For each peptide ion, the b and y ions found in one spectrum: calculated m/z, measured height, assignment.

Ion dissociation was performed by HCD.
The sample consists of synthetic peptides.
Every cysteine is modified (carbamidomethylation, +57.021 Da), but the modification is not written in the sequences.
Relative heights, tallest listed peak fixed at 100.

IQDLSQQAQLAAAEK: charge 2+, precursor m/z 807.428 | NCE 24
BEGIN PEAKS
147.113; 9 <y1>
242.150; 79 <b2>
276.155; 18 <y2>
347.193; 40 <y3>
357.177; 100 <b3>
418.230; 45 <y4>
465.256; 1 <y9^2+>
470.261; 32 <b4>
489.267; 38 <y5>
557.293; 14 <b5>
572.801; 5 <y11^2+>
602.351; 27 <y6>
629.344; 2 <y12^2+>
685.352; 12 <b6>
686.857; 5 <y13^2+>
730.409; 28 <y7>
750.886; 24 <y14^2+>
801.446; 60 <y8>
813.410; 15 <b7>
884.447; 12 <b8>
929.505; 45 <y9>
1012.506; 8 <b9>
1057.564; 40 <y10>
1125.590; 9 <b10>
1144.596; 93 <y11>
1196.627; 8 <b11>
1257.680; 21 <y12>
1267.664; 7 <b12>
1338.701; 3 <b13>
1372.707; 77 <y13>
1467.744; 2 <b14>
1500.765; 1 <y14>
END PEAKS

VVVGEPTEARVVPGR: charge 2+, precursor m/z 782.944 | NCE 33
BEGIN PEAKS
175.119; 27 <y1>
199.144; 42 <b2>
298.213; 4 <b3>
329.193; 33 <y3>
355.234; 7 <b4>
377.738; 26 <y7^2+>
428.262; 8 <y4>
484.277; 5 <b5>
527.330; 7 <y5>
541.309; 100 <y10^2+>
634.341; 12 <y12^2+>
683.875; 27 <y13^2+>
733.410; 10 <y14^2+>
754.468; 7 <y7>
1038.558; 9 <b10>
1081.611; 11 <y10>
1210.654; 4 <y11>
1236.695; 19 <b12>
1267.675; 7 <y12>
1366.744; 5 <y13>
1390.769; 10 <b14>
END PEAKS

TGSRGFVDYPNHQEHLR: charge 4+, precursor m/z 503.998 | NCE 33
BEGIN PEAKS
159.076; 8 <b2>
175.119; 25 <y1>
288.203; 8 <y2>
341.685; 2 <y5^2+>
344.177; 19 <y8^3+>
353.188; 3 <b7^2+>
398.532; 5 <y9^3+>
402.210; 6 <b4>
410.215; 37 <y6^2+>
425.262; 16 <y3>
459.231; 9 <b5>
467.236; 22 <y7^2+>
515.763; 100 <y8^2+>
554.305; 25 <y4>
597.294; 48 <y9^2+>
606.299; 40 <b6>
618.971; 10 <y15^3+>
637.978; 26 <y16^3+>
654.808; 20 <y10^2+>
682.363; 40 <y5>
704.342; 4 <y11^2+>
705.368; 11 <b7>
819.422; 25 <y6>
820.395; 60 <b8>
933.465; 11 <y7>
983.458; 5 <b9>
1030.518; 11 <y8>
END PEAKS

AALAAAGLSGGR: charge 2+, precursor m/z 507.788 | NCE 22
BEGIN PEAKS
143.081; 9 <b2>
175.119; 1 <y1>
232.140; 2 <y2>
256.166; 51 <b3>
289.162; 19 <y3>
309.172; 1 <y7^2+>
327.203; 46 <b4>
344.690; 2 <y8^2+>
376.194; 31 <y4>
380.209; 5 <y9^2+>
398.240; 45 <b5>
436.751; 43 <y10^2+>
469.277; 40 <b6>
472.270; 3 <y11^2+>
489.278; 16 <y5>
526.298; 11 <b7>
546.299; 100 <y6>
617.337; 76 <y7>
639.382; 10 <b8>
688.374; 72 <y8>
726.414; 6 <b9>
759.411; 44 <y9>
783.436; 1 <b10>
840.457; 1 <b11>
872.495; 7 <y10>
943.532; 1 <y11>
END PEAKS

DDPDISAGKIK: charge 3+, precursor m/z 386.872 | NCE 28
BEGIN PEAKS
147.113; 100 <y1>
231.061; 23 <b2>
260.197; 43 <y2>
302.195; 4 <y6^2+>
416.250; 8 <y8^2+>
445.313; 14 <y4>
464.777; 52 <y9^2+>
516.350; 17 <y5>
603.382; 47 <y6>
716.466; 18 <y7>
831.493; 29 <y8>
END PEAKS

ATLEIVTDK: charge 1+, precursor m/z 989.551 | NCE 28
BEGIN PEAKS
147.113; 13 <y1>
262.140; 7 <y2>
286.176; 6 <b3>
363.187; 61 <y3>
415.219; 100 <b4>
462.256; 65 <y4>
528.303; 79 <b5>
575.340; 35 <y5>
627.371; 35 <b6>
704.383; 17 <y6>
817.467; 10 <y7>
END PEAKS

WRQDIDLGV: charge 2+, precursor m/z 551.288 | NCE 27
BEGIN PEAKS
118.086; 24 <y1>
175.108; 63 <y2>
288.192; 11 <y3>
407.696; 16 <b6^2+>
464.238; 7 <b7^2+>
492.749; 10 <b8^2+>
586.273; 13 <b4>
699.357; 14 <b5>
814.384; 100 <b6>
927.468; 84 <b7>
984.490; 43 <b8>
END PEAKS

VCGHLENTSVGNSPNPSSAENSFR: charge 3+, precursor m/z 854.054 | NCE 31
BEGIN PEAKS
175.119; 11 <y1>
322.187; 4 <y2>
409.219; 5 <y3>
454.187; 5 <b4>
456.206; 3 <b8^2+>
497.733; 26 <y9^2+>
499.722; 4 <b9^2+>
523.262; 9 <y4>
554.755; 5 <y10^2+>
567.271; 11 <b5>
603.281; 12 <y11^2+>
634.788; 4 <b12^2+>
646.797; 4 <y12^2+>
652.305; 15 <y5>
678.304; 15 <b13^2+>
696.313; 9 <b6>
723.342; 13 <y6>
810.356; 34 <b7>
810.374; 34 <y7>
897.406; 17 <y8>
911.404; 10 <b8>
994.459; 100 <y9>
998.436; 14 <b9>
1097.504; 14 <b10>
1108.502; 17 <y10>
1154.526; 10 <b11>
1205.555; 58 <y11>
1268.569; 9 <b12>
1292.587; 8 <y12>
1355.601; 14 <b13>
1463.651; 7 <y14>
END PEAKS

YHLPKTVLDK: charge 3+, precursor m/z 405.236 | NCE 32
BEGIN PEAKS
147.113; 36 <y1>
237.650; 4 <y4^2+>
262.140; 58 <y2>
288.174; 1 <y5^2+>
301.130; 100 <b2>
320.184; 2 <b5^2+>
352.221; 1 <y6^2+>
370.708; 5 <b6^2+>
375.224; 65 <y3>
400.747; 24 <y7^2+>
414.214; 68 <b3>
420.242; 2 <b7^2+>
457.289; 6 <y8^2+>
474.292; 34 <y4>
511.266; 1 <b4>
525.819; 5 <y9^2+>
534.298; 1 <b9^2+>
575.340; 32 <y5>
639.361; 2 <b5>
703.435; 8 <y6>
740.409; 1 <b6>
800.488; 21 <y7>
839.477; 1 <b7>
913.572; 1 <y8>
END PEAKS

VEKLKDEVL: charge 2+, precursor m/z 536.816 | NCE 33
BEGIN PEAKS
132.102; 61 <y1>
229.118; 65 <b2>
231.170; 23 <y2>
357.213; 29 <b3>
421.735; 27 <b7^2+>
422.761; 29 <y7^2+>
470.297; 19 <b4>
471.269; 38 <b8^2+>
487.282; 15 <y8^2+>
598.392; 5 <b5>
603.335; 31 <y5>
713.419; 81 <b6>
716.419; 41 <y6>
842.462; 100 <b7>
844.514; 81 <y7>
941.530; 30 <b8>
973.556; 23 <y8>
END PEAKS

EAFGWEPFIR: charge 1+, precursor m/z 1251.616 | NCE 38
BEGIN PEAKS
175.119; 52 <y1>
201.087; 12 <b2>
288.203; 8 <y2>
348.155; 5 <b3>
405.177; 11 <b4>
435.271; 3 <y3>
532.324; 100 <y4>
591.256; 6 <b5>
661.367; 3 <y5>
720.299; 10 <b6>
847.446; 3 <y6>
1122.573; 13 <y9>
END PEAKS

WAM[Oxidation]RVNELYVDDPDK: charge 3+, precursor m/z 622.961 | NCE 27
BEGIN PEAKS
147.113; 7 <y1>
258.124; 7 <b2>
262.140; 2 <y2>
344.661; 2 <y6^2+>
359.193; 70 <y3>
387.689; 5 <b6^2+>
426.193; 6 <y7^2+>
452.211; 41 <b7^2+>
474.219; 15 <y4>
508.753; 22 <b8^2+>
561.260; 1 <b4>
589.246; 39 <y5>
590.284; 14 <b9^2+>
660.329; 5 <b5>
688.315; 65 <y6>
731.862; 2 <y12^2+>
774.372; 7 <b6>
805.380; 35 <y13^2+>
840.898; 56 <y14^2+>
851.378; 100 <y7>
903.414; 35 <b7>
964.462; 16 <y8>
1016.498; 28 <b8>
1093.505; 6 <y9>
1179.562; 9 <b9>
1207.548; 3 <y10>
END PEAKS